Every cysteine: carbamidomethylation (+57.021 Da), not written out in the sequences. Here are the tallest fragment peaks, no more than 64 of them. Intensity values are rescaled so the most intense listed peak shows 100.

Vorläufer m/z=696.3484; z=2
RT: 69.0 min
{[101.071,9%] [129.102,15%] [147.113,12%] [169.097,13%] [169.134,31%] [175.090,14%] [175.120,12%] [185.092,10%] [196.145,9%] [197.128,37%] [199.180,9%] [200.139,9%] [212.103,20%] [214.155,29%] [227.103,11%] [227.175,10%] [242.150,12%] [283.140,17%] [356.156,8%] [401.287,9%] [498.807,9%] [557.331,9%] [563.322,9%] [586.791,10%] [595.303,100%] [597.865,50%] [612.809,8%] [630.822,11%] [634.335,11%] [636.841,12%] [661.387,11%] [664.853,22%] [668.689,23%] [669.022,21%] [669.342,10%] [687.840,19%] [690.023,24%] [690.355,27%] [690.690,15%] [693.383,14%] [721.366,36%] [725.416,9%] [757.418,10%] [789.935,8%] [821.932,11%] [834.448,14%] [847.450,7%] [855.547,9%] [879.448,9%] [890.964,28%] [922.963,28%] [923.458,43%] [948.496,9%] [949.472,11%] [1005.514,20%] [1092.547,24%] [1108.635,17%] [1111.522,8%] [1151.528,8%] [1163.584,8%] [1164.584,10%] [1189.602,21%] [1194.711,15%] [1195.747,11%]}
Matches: {"MAPSGNLSSMLAGR": "fairly confident"}
Elemental formula: C56H98N18O19S2 | Calculated mass: 1390.6697 Da | Source protein: TonB-dependent receptor (DWX27_06675, A0AAQ0RTM9) | Location: 132-145 | Taxon: Bacteroides intestinalis | Measured neutral mass: 1390.682 Da
Fragment ions: 595.30 [y12++] | 721.37 [y7+] | 1092.55 [y11+] | 1189.60 [y12+] | 1005.51 [y10+] | 834.45 [y8+] | 175.09 [a2+] | 175.12 [y1+] | 242.15 [LAG internal] | 630.82 [y13++] | 634.34 [y6+] | 586.79 [y12-NH3++] | 948.50 [y9+] | 356.16 [PSGN internal]

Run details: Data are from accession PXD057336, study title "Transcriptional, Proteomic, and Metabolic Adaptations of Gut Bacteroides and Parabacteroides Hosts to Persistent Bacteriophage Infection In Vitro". The protein sample was treated with trypsin for digestion. For these measurements the instrument was Orbitrap Exploris 480 and fragmentation was done by HCD.